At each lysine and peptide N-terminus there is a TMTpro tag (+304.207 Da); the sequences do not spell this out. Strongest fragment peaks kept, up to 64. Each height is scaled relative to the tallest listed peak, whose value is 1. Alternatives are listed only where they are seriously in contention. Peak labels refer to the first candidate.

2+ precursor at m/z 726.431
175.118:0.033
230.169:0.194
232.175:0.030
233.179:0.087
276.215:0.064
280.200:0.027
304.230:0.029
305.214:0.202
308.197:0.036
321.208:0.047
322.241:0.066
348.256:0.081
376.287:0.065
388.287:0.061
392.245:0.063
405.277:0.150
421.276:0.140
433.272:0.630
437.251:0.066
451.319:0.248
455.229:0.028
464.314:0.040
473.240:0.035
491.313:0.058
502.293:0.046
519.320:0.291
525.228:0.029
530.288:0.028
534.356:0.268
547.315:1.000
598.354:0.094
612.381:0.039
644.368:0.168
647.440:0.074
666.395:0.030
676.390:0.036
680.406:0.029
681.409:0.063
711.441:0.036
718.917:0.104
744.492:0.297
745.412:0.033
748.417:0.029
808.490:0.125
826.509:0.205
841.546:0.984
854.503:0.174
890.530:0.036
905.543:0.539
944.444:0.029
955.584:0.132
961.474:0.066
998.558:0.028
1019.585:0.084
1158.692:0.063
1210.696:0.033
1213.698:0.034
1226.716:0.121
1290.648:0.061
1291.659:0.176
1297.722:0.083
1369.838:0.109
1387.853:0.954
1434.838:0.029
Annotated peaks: 451.32 y1 +K | 598.35 y2 +M[+15.9949] | 711.44 y3 +I | 808.49 y4 +P | 905.54 y5 +P | 1019.59 y6 +N | 433.27 b1 +Q | 547.32 b2 +N | 644.37 b3 +P | 854.50 b5 +PI | 534.36 y2-CH4SO | 647.44 y3-CH4SO | 744.49 y4-CH4SO | 841.55 y5-CH4SO | 955.58 y6-CH4SO | 530.29 b2-NH3 | 405.28 a1 | 519.32 a2 | 826.51 a5 | 308.20 internal PPI | 455.23 internal PPIM[+15.9949] | 305.21 whole tag
Top hit: QNPPIM[+15.9949]K
Confidence in the match: 99%
Calculated monoisotopic mass: 1450.8463 Da | Bond coverage: 6 of 6 | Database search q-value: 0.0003 | Source protein: Solute carrier family 41 member 3 (Slc41a3, Q921R8) | Protein positions: 274-280 | Organism: Mus musculus | Stretches of unproven order: none

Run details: Sample: Mus musculus. Recorded for this sample: strain: C57BL/6J; genotype: wild type; mixed in run: ages 6, 15, 24 and 30 months. The digest was prepared with trypsin. The spectra were recorded on Orbitrap Fusion Lumos.